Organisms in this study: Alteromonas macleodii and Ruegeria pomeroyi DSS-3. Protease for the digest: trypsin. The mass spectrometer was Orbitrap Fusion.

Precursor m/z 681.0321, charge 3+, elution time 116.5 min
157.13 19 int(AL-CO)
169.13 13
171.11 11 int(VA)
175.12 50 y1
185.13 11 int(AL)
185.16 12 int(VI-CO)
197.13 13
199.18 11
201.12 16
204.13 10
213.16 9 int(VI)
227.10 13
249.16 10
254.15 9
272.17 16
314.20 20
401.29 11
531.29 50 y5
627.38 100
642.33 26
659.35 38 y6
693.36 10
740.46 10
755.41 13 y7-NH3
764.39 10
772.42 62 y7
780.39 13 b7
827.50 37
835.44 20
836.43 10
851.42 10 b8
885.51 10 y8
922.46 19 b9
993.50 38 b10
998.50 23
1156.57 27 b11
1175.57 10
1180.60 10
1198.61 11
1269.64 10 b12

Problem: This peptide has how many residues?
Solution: Peptide length = 19 residues.

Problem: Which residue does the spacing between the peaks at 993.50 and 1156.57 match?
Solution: Observed 163.07, residue mass 163.06, matched to tyrosine (Y).

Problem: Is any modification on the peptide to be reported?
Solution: Modifications to report: none.

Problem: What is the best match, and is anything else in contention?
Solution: SEVIDHVAAAYILQGALDR [probable, 90%]

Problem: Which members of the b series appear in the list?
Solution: b7, b8, b9, b10, b11 and b12.

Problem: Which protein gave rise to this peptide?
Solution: Putative pre-16S rRNA nuclease (SPO2350, Q5LQY2, Ruegeria pomeroyi), residues 132 to 150.

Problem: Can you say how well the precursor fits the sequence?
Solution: Referenced to the computed m/z of 681.0286, the error is +5.1 ppm.

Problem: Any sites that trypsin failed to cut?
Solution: The peptide contains none.